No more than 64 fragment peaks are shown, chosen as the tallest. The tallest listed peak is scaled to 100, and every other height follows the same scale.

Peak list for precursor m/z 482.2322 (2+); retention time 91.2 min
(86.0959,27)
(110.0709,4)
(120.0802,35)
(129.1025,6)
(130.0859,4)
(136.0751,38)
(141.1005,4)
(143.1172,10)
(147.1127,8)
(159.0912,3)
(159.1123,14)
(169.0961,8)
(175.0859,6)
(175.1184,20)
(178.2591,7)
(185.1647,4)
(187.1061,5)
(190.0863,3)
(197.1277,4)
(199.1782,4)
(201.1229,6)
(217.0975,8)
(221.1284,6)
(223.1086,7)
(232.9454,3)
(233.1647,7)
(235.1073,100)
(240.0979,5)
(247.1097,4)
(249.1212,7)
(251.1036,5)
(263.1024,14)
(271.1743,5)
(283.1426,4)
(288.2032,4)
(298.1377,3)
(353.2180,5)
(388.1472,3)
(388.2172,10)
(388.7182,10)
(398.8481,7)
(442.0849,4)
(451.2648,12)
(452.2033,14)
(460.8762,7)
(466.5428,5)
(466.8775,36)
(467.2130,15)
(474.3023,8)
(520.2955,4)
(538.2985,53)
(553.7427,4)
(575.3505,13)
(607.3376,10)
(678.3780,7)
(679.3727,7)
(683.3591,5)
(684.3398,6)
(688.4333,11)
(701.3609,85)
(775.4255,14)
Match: DFYSYLR (secure)
Theoretical neutral mass: 962.4498 Da
Share of listed intensity explained: 54%
Bond coverage: 5 of 6
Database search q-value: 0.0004
Neutral mass: 962.450 Da
Order taken from the database: D1-F2
Peaks accounted for:
  235.1073 a2
  701.3609 y5
  538.2985 y4
  136.0751 imm Y
  120.0802 imm F
  86.0959 imm L/I
  175.1184 y1
  263.1024 b2
  451.2648 y3
  223.1086 int YS-CO
  684.3398 y5-NH3
  251.1036 int YS
  271.1743 y2-NH3
  288.2032 y2

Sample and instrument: The sample: organism: Saccharomyces cerevisiae. enzyme=trypsin. Fragment ions were generated by HCD.